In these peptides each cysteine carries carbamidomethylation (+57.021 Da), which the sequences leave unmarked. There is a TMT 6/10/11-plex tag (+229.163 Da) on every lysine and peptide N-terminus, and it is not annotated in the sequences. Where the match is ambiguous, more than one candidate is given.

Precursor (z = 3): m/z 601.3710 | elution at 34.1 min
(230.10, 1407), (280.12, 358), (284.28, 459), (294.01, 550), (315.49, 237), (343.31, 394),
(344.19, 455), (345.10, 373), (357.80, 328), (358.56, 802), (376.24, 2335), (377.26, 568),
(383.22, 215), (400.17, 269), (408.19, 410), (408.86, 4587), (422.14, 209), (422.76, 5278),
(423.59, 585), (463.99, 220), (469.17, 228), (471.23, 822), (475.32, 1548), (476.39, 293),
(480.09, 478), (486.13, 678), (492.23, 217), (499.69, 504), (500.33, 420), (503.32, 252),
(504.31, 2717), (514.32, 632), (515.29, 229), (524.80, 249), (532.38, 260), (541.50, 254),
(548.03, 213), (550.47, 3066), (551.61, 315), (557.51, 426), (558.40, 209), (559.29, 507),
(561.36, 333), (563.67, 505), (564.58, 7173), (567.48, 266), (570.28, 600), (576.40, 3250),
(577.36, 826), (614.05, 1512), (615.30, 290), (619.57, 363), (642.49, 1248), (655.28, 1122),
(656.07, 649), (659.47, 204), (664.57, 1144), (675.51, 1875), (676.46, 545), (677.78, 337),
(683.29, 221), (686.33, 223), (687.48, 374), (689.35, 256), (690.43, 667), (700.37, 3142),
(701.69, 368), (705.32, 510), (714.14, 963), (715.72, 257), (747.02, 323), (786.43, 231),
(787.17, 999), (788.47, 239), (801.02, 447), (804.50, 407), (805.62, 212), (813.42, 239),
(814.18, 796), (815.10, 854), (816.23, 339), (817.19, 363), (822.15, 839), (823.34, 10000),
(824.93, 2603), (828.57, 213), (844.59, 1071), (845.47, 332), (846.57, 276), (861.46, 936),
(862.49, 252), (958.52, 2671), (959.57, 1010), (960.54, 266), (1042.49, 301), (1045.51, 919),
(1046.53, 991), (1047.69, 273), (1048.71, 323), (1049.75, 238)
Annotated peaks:
y1 +K	376.24
y2 +V	475.32
y3 +T	576.40
y4 +V	675.51
y5 +E	804.50
y6 +G	861.46
y7 +P	958.52
b2++ +KQ	358.56
b3 +E	844.59
b3++	422.76
b6++ +PGE	564.58
b7++ +V	614.05
b8++ +T	664.57
b9++ +V	714.14
b8-H2O++	655.28
a2	687.48
y1 iso1	377.26
y2 iso1	476.39
y3 iso1	577.36
y4 iso1	676.46
y5 iso1	805.62
b3 iso1	845.47
y6 iso1	862.49
y7 iso1	959.57
Best candidate: KQEPGEVTVK (secure)
Mods: only the fixed ones
Elemental formula: C72[13C]12H143N16[15N]3O23
Monoisotopic mass: 1801.0918 Da
Precursor error: -0.3 ppm
Matched intensity: 39%
Bonds covered: 8 of 9
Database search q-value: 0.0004
Source protein: Uncharacterized protein (PECAL_1P01470, A0A8J2SAK9)
Location: 69-78
Species: Pelagomonas calceolata
Precursor neutral mass: 1801.091 Da
Residues the ladder does not order: K1-Q2

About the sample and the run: Species: Pelagomonas calceolata. Recorded for this sample: strain: CCMP1756; material: cells; medium: Aquil synthetic seawater; mixed conditions: iron replete, deplete and resupply at high and low light, day and night, plus pooled reference; fraction: 9. The enzyme used for digestion was trypsin. Instrument: LTQ Orbitrap Velos; fragmentation: CID. Fragment m/z values are accurate only to about 0.5.